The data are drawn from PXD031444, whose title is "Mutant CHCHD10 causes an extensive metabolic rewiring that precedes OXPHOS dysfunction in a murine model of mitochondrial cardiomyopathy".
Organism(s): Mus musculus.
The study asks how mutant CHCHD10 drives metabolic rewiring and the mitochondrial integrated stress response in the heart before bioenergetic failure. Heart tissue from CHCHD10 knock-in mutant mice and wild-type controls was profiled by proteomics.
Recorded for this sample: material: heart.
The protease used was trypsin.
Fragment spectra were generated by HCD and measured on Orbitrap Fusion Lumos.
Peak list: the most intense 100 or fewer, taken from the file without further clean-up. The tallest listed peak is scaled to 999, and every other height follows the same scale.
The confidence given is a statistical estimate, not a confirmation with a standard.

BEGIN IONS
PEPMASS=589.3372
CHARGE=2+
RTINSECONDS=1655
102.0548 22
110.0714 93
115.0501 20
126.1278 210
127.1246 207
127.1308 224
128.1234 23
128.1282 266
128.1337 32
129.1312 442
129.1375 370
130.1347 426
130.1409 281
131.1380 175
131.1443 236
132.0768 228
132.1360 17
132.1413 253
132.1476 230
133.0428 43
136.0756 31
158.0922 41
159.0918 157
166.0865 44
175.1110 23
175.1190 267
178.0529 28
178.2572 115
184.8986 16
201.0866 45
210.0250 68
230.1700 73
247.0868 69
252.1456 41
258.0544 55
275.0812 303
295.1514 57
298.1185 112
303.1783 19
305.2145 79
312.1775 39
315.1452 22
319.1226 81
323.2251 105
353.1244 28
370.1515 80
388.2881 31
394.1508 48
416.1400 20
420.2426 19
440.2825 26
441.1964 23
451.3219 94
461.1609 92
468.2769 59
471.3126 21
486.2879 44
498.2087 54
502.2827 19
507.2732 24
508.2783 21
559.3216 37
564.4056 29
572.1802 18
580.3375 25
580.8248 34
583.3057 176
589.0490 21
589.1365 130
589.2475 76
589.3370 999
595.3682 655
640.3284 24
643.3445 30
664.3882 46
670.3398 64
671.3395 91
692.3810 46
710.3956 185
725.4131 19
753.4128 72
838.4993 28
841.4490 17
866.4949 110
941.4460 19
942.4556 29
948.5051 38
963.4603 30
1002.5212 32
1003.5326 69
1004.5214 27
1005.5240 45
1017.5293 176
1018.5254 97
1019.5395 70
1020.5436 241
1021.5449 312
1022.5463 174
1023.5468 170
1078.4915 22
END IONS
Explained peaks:
175.1190	y1+ +R
312.1775	y2+ +H
595.3682	y5+ +GLI
710.3956	y6+ +N[Deamidated]
468.2769	b1+ +[TMTpro]-Y
583.3057	b2+ +N[Deamidated]
640.3284	b3+ +G
753.4128	b4+ +L
866.4949	b5+ +I
502.2827	b6++ +H
158.0922	y1-NH3+
295.1514	y2-NH3+
440.2825	a1+
725.4131	a4+
838.4993	a5+
580.3375	precursor-H2O++
580.8248	precursor-NH3++
589.3370	precursor++
110.0714	imm(H)
136.0756	imm(Y)
305.2145	tag ion
126.1278	tag reporter
127.1246	tag reporter
127.1308	tag reporter
128.1234	tag reporter
128.1282	tag reporter
128.1337	tag reporter
129.1312	tag reporter
129.1375	tag reporter
130.1347	tag reporter
130.1409	tag reporter
131.1380	tag reporter
131.1443	tag reporter
132.1360	tag reporter
132.1413	tag reporter
132.1476	tag reporter
Top candidate: [TMTpro]-YN[Deamidated]GLIHR
Match probability: 0.98
Formula: C47[13C]7H85N13[15N]2O14; Monoisotopic mass: 1176.6576 Da; Error: +1.9 ppm; Bonds covered: 6 of 6; Measured neutral mass: 1176.660 Da